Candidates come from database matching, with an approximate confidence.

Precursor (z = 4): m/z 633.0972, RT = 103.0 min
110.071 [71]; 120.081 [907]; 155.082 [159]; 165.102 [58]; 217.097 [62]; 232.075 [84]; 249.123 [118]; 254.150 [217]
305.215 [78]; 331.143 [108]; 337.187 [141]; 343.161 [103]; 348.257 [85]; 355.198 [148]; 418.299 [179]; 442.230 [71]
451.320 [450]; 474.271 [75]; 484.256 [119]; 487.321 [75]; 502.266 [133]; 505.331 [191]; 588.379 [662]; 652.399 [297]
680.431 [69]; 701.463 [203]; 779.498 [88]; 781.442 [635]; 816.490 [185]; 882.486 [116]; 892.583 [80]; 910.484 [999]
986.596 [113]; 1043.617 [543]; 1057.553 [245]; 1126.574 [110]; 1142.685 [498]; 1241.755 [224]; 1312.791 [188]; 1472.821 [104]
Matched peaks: 110.071 -> immonium H, 120.081 -> immonium F, 232.075 -> internal C(+57.02)A, 305.215 -> whole tag, 331.143 -> internal C(+57.02)AV, 343.161 -> internal GGLD, 418.299 -> b1, 451.320 -> y1, 487.321 -> b2-H2O, 505.331 -> b2, 588.379 -> y2, 652.399 -> b3, 701.463 -> y3, 781.442 -> b4, 816.490 -> y4, 882.486 -> a5, 910.484 -> b5, 986.596 -> y6, 1043.617 -> y7, 1057.553 -> b6, 1142.685 -> y8, 1241.755 -> y9, 1312.791 -> y10, 1472.821 -> y11
Sequence: (+304.21)-ISFEEFC(+57.02)AVVGGLDIHK(+304.21) (almost certain, 99%)
Precursor mass error: +0.1 ppm; Explained intensity: 81%; Bonds covered: 15 of 16; Measured neutral mass: 2528.360 Da; Order not shown by the fragments: G12-L13

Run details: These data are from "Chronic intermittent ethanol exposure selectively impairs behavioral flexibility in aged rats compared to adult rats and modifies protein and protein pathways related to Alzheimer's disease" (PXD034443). Species sampled: Rattus norvegicus. Experimental condition: material: hippocampus; time: young adult (8 weeks old at start); tmt mix: ethanol gavage and water gavage rats; fraction: 11. Enzyme: trypsin. For these measurements the instrument was Q Exactive HF.